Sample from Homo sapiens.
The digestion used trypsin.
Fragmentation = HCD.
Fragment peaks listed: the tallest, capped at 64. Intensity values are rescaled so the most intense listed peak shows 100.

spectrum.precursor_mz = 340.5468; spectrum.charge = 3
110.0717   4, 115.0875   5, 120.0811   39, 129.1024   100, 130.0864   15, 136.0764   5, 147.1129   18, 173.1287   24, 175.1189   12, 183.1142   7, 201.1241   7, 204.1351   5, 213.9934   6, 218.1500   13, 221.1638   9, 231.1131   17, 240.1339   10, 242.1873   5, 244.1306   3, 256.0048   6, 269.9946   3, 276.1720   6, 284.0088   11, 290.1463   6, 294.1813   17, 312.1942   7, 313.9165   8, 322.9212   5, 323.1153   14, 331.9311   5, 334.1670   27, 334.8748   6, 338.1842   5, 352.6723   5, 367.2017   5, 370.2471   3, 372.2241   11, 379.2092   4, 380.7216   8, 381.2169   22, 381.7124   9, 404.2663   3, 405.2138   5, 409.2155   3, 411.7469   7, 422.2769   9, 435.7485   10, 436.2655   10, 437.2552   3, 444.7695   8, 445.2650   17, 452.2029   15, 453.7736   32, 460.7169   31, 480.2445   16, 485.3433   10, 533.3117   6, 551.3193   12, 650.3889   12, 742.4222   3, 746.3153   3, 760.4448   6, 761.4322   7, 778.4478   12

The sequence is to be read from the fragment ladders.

Precursor m/z 340.5468, charge 3+, neutral mass 1018.619 Da.

y series, C-terminal residue first, counted from water plus a proton (19.018):
y1 147.1129: +128.0951 = K
y2 294.1813: +147.0684 = F
y3 422.2769: +128.0956 = K
y4 551.3193: +129.0424 = E
y5 650.3889: +99.0696 = V
y6 778.4478: +128.0589 = Q
Delta mass, final y ion to intact peptide (MH+): 241.18 = a gap (could be K + L/I, in either order)

b series, reading in from the N-terminus, initial value a proton (1.007):
b2 242.1873: +241.1800 = a gap (could be K + L/I, in either order)
b3 370.2471: +128.0598 = Q

From these steps alone: [241.1800]QVEKFK.

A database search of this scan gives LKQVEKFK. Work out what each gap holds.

The gap of 241.1800 is LK, calculated 241.179.
Its calculated mass is 1018.618 Da, and the precursor gives 1018.619.

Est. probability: 99%
Peak identities: F immonium 120.0811, y1-18 129.1024, y1-17 130.0864, y1 147.1129, b2 242.1873, y2-18 276.1720, y2 294.1813, precursor-17^3 334.8748, b3 370.2471, y6-18^2 380.7216, y6-17^2 381.2169, y3-18 404.2663, int. EKF 405.2138, y3 422.2769, y7-18^2 444.7695, y7-17^2 445.2650, y7^2 453.7736, y4-18 533.3117, y4 551.3193, y5 650.3889, y6 778.4478